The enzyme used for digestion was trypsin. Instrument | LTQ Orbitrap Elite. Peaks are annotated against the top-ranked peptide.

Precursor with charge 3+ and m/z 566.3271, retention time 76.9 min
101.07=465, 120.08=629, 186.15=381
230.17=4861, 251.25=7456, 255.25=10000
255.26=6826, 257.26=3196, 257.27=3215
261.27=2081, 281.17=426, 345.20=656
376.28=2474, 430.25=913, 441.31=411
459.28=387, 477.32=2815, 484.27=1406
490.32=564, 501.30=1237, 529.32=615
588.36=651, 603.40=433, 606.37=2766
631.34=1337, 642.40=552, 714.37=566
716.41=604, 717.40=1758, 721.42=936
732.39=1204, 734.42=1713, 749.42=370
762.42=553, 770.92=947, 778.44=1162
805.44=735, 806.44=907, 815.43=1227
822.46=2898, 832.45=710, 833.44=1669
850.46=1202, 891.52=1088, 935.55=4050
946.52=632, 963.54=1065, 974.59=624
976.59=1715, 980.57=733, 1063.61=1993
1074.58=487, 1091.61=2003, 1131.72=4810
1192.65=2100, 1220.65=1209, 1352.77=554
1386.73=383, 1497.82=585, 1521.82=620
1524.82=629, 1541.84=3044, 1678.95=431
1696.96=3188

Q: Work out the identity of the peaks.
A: y1 376.28, y2 477.32, y3 606.37, y4 734.42, y9 1352.77, b1 345.20, b2 501.30, b4 749.42, b5 850.46, b6 963.54, b7 1091.61, b8 1220.65, y3-H2O 588.36, y4-H2O 716.41, y4-NH3 717.40, b2-NH3 484.27, b3-NH3 631.34, b4-NH3 732.39, b5-H2O 832.45, b5-NH3 833.44, b6-NH3 946.52, b7-NH3 1074.58, a4 721.42, a5 822.46, a6 935.55, a7 1063.61, a8 1192.65, parent 1696.96, immonium Q 101.07, immonium F 120.08, cleaved tag 230.17

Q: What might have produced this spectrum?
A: (tmt)-DRFTTLQETK(tmt) - 99%

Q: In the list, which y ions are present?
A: y1, y2, y3, y4 and y9.

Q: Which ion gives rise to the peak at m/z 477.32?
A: m/z 477.32 is y2: the last 2 residues (TK), charge 1+.

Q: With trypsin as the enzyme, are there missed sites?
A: 1: after R2.